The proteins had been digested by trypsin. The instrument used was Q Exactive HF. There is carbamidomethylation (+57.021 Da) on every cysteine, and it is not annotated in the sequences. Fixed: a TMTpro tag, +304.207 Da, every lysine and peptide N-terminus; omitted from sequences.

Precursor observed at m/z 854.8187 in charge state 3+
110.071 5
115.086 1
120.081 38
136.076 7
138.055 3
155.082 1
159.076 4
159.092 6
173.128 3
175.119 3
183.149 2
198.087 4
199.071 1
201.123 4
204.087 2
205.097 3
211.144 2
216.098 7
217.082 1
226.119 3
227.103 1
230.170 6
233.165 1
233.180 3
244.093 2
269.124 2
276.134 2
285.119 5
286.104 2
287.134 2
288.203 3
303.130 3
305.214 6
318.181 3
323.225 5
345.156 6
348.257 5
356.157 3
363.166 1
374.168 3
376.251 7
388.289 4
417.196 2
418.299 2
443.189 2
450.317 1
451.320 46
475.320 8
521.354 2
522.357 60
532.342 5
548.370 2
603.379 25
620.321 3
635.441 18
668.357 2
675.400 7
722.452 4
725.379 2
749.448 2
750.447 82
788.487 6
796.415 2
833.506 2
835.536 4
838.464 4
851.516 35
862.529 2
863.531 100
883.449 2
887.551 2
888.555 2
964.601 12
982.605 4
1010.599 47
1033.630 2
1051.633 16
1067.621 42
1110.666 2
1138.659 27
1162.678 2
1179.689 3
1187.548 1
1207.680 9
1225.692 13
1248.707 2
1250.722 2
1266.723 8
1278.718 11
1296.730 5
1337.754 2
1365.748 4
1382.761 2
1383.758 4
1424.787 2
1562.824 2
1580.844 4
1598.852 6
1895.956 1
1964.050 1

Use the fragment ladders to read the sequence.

The uncharged mass of the precursor at m/z 854.8187 (3+) is 2561.434 Da.

The y-ion series, read from the C-terminus, with a start of 19.018 (water plus a proton):
y1 451.320: +432.302 = K(+304.21)
y2 522.357: +71.037 = A
y3 635.441: +113.084 = L/I
y5 851.516: +216.075 = a gap that may be D + T, or E + S (this step gives no order)
y6 964.601: +113.085 = L/I
y7 1051.633: +87.032 = S
y8 1179.689: +128.056 = Q
y9 1266.723: +87.034 = S
y10 1337.754: +71.031 = A
y11 1424.787: +87.033 = S
Mass difference, last y ion to MH+: 1137.65 = a stretch that the mass alone does not identify

From the N-terminus, the b series, with one proton (1.007) as its origin:
b1 376.251: +375.244 = A with the terminal +304.21
b2 475.320: +99.069 = V
b3 532.342: +57.022 = G
b4 603.379: +71.037 = A
b5 750.447: +147.068 = F
b6 863.531: +113.084 = L/I
b7 1010.599: +147.068 = F
b8 1067.621: +57.022 = G
b9 1138.659: +71.038 = A
b10 1225.692: +87.033 = S
b11 1296.730: +71.038 = A
b12 1383.758: +87.028 = S
b14 1598.852: +215.094 = a gap that may be N + T, or Q + S (this step gives no order)

Together the steps give AVGAFLFGASASQSL[gap 216.075]LAK, with each open stretch written as its mass. L = Leu or Ile.

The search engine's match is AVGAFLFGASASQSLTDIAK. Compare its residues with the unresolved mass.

TD weighs 216.075, for the gap of 216.075.
The whole peptide comes to 2561.435 Da, against 2561.434 measured.

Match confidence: high
Matched peaks: 863.531 = b6 | 750.447 = b5 | 522.357 = y2 | 1010.599 = b7 | 451.320 = y1 | 1067.621 = b8 | 120.081 = F immonium | 851.516 = y5 | 1138.659 = b9 | 603.379 = b4 | 635.441 = y3 | 1051.633 = y7 | 1225.692 = b10 | 964.601 = y6 | 1278.718 = b11-H2O | 1207.680 = b10-H2O | 1266.723 = y9 | 475.320 = b2 | 376.251 = b1 | 216.098 = internal-SQ | 1598.852 = b14 | 305.214 = whole tag | 532.342 = b3 | 285.119 = internal-SQS-H2O | 1296.730 = b11 | 348.257 = a1 | 198.087 = internal-SQ-H2O | 1383.758 = b12 | 1365.748 = b12-H2O | 835.536 = a6 | 722.452 = a5 | 1580.844 = b14-H2O | 159.076 = internal-AS | 982.605 = a7 | 201.123 = internal-SL | 303.130 = internal-SQS | 173.128 = internal-SL-CO | 205.097 = internal-FG | 1179.689 = y8 | 374.168 = internal-SASQ | 318.181 = internal-LFG | 1337.754 = y10 | 276.134 = internal-GAF | 269.124 = internal-ASQ-H2O | 1248.707 = y9-H2O | 1110.666 = a9 | 417.196 = internal-SLTD | 833.506 = y5-H2O | 287.134 = internal-ASQ | 1033.630 = y7-H2O | 1424.787 = y11 | 199.071 = internal-TD-H2O | 363.166 = internal-FGAS | 217.082 = internal-TD